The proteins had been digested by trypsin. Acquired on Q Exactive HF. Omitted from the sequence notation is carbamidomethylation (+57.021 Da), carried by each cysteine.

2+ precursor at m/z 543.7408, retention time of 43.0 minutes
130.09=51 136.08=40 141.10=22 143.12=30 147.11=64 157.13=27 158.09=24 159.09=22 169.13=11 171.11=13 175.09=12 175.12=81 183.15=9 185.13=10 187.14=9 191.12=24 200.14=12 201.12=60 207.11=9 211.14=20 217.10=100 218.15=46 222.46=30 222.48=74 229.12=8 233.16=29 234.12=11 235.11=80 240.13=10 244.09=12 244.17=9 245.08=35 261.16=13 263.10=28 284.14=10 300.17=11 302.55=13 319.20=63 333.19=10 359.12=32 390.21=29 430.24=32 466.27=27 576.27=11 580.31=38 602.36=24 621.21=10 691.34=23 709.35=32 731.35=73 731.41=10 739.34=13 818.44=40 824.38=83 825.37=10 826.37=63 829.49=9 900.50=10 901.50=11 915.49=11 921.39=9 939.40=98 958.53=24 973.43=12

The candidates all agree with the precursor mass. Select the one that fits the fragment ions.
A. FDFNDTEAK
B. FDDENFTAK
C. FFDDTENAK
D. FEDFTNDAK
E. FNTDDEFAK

(B)
Matched b and y ions per candidate: 5 for A, 10 for B, 3 for C, 3 for D and 4 for E.

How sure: 99%
Peak identities: 147.11 y1, 218.15 y2, 319.20 y3, 466.27 y4, 580.31 y5, 709.35 y6, 824.38 y7, 939.40 y8, 263.10 b2, 621.21 b5, 130.09 y1-NH3, 200.14 y2-H2O, 201.12 y2-NH3, 691.34 y6-H2O, 921.39 y8-H2O, 235.11 a2, 359.12 DEN internal